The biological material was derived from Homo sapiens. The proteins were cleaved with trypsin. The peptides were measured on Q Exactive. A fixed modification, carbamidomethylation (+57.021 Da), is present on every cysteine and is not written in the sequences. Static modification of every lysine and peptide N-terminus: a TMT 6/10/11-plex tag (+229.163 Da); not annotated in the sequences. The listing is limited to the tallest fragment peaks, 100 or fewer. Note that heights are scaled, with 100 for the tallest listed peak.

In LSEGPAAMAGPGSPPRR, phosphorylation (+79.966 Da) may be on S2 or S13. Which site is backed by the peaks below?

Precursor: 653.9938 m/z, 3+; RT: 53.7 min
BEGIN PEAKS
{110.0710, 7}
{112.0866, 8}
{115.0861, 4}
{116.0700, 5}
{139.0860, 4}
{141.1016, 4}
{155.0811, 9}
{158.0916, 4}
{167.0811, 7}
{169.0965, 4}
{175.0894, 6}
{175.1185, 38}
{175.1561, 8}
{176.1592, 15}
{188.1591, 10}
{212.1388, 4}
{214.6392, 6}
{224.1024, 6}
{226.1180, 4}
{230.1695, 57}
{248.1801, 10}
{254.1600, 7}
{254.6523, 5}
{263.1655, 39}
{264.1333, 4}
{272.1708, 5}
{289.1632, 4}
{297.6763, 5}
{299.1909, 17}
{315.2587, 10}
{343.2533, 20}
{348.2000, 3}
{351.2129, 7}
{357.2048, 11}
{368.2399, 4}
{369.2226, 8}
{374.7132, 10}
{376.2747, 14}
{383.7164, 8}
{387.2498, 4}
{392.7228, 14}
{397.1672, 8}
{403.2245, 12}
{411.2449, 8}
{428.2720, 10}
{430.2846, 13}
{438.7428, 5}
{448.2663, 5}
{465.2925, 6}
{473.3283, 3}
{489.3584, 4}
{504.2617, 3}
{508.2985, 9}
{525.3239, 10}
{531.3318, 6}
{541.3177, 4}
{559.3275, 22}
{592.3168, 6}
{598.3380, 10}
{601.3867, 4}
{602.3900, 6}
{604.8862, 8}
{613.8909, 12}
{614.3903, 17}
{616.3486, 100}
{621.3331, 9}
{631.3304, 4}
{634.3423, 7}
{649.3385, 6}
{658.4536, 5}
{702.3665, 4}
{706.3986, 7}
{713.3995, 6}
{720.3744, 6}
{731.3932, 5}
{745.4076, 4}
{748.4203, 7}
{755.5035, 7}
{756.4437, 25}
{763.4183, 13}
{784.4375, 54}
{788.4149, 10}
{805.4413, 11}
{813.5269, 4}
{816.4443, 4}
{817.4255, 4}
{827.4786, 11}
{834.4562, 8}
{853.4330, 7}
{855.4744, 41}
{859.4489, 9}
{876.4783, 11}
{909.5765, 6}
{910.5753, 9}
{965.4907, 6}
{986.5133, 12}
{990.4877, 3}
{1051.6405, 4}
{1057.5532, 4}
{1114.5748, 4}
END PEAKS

ion(s): b4 at 616.3486, b6 at 784.4375 and b7 at 855.4744 | fits: S13 | does not fit: S2. The modification is placed on S13, which gives LSEGPAAMAGPGS(ph)PPRR.

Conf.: high
Annotation: 112.0866 -> Imm-R-17, 141.1016 -> internal PA-28, 155.0811 -> internal GP, 158.0916 -> y1-17, 169.0965 -> internal PA, 175.1185 -> y1, 214.6392 -> y3(2+), 226.1180 -> internal GPA, 230.1695 -> cleaved tag, 254.1600 -> internal PR, 254.6523 -> y4-17(2+), 263.1655 -> y4(2+), 297.6763 -> y5-98(2+), 315.2587 -> a1, 343.2533 -> b1, 351.2129 -> internal PPR, 374.7132 -> y7-98(2+), 403.2245 -> y8-98(2+), 411.2449 -> y3-17, 428.2720 -> y3, 430.2846 -> b2, 438.7428 -> y9-98(2+), 504.2617 -> y10-98(2+), 508.2985 -> y4-17, 525.3239 -> y4, 531.3318 -> a3, 541.3177 -> b3-18, 559.3275 -> b3, 598.3380 -> b4-18, 616.3486 -> b4, 621.3331 -> precursor-98(3+), 713.3995 -> b5, 748.4203 -> y7-98, 756.4437 -> a6, 784.4375 -> b6, 805.4413 -> y8-98, 827.4786 -> a7, 855.4744 -> b7, 876.4783 -> y9-98, 986.5133 -> b8, 1057.5532 -> b9, 1114.5748 -> b10